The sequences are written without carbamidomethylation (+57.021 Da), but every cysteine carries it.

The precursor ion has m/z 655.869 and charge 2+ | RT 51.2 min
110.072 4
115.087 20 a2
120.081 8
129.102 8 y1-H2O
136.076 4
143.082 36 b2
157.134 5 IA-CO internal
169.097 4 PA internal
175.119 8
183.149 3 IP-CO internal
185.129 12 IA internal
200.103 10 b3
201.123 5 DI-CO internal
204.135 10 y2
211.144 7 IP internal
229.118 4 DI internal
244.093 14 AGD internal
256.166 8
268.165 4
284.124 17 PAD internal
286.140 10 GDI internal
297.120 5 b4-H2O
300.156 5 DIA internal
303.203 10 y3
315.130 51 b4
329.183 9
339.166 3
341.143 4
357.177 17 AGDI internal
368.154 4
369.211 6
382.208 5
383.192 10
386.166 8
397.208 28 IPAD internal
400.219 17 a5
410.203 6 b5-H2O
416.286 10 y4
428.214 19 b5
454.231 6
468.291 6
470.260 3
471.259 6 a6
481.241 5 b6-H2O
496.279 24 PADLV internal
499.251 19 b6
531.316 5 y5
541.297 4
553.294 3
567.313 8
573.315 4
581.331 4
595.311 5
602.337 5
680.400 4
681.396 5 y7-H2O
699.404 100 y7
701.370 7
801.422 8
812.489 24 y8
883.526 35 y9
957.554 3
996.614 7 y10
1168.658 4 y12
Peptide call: AAGDIAIPADLVGK [0.99]
Modifications: none
Formula: C58H99N15O19
Theoretical neutral mass: 1309.7242 Da
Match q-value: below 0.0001
Protein: non-specific serine/threonine protein kinase (FRAAL6755, Q0RB10)
Residues: 484-497
Protein's organism: Frankia alni
Measured neutral mass: 1309.723 Da
Residues whose order the peaks leave open: P8-A9, G13-K14

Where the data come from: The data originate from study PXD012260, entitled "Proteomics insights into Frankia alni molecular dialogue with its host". The origin of the sample is Frankia alni ACN14a. Sample details: strain: ACN14a. Protease: trypsin. Instrument used: Q Exactive.